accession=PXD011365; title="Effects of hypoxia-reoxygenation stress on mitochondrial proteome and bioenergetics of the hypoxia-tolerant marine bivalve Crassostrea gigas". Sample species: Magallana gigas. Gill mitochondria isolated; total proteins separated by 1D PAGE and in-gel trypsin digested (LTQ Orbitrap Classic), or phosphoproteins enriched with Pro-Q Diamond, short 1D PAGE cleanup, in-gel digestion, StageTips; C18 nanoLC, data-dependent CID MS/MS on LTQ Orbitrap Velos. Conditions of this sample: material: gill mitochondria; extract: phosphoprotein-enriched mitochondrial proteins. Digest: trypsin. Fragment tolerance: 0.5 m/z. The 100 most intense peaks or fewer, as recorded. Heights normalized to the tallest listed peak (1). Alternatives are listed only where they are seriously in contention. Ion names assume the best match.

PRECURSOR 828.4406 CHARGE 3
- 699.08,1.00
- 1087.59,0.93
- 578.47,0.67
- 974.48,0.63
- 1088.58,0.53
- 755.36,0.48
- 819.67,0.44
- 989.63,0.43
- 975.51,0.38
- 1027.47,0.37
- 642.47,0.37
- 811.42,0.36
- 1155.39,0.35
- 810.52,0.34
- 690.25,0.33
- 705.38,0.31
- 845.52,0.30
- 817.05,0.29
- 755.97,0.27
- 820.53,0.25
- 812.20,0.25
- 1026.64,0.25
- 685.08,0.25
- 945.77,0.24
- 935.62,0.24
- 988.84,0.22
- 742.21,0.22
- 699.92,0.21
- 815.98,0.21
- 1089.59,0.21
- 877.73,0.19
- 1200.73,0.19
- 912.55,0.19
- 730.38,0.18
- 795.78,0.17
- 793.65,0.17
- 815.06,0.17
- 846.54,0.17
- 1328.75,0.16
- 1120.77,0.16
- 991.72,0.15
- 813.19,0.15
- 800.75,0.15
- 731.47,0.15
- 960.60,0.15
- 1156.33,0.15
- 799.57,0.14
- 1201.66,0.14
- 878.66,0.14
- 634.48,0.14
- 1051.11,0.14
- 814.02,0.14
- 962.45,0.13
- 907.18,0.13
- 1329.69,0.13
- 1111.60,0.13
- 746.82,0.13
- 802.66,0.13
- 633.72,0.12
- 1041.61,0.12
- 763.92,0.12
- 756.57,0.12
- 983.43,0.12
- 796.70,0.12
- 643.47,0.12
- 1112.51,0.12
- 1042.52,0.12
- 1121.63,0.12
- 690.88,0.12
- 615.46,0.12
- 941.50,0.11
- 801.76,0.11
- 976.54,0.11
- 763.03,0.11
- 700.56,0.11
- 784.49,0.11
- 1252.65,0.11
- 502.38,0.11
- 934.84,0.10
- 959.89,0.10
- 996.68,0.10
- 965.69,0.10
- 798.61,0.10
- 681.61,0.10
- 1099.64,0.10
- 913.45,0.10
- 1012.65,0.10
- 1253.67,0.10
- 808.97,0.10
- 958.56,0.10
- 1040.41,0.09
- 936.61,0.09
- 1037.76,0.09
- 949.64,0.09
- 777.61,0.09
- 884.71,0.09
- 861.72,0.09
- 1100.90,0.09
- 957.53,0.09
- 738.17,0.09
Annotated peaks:
699.08  b11^2
1087.59  y9
578.47  b9^2
974.48  y8
1088.58  y9 isotope
755.36  b12^2
819.67  b13^2
975.51  y8 isotope
642.47  b10^2
1155.39  b19^2 or b9
845.52  y7
1200.73  y10
912.55  b7
730.38  y6
846.54  y7 isotope
1328.75  y11
991.72  b16^2
1201.66  y10 isotope
907.18  y15^2
1329.69  y11 isotope
615.46  y5
502.38  y4
913.45  b7 isotope
1040.41  b8
Likeliest peptide: KREEQQIQDQIIEDDLTLIR
Est. probability: 0.99
Other possibilities: none close
Chemical formula: C105H179N31O38
Theoretical neutral mass: 2482.3027 Da
Precursor mass error: -1.1 ppm
Intensity explained: 40%
Backbone bonds with an ion: 11 of 19
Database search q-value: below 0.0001
Measured neutral mass: 2482.300 Da
Order not shown by the fragments: K1-Q5, Q6-I7, T17-R20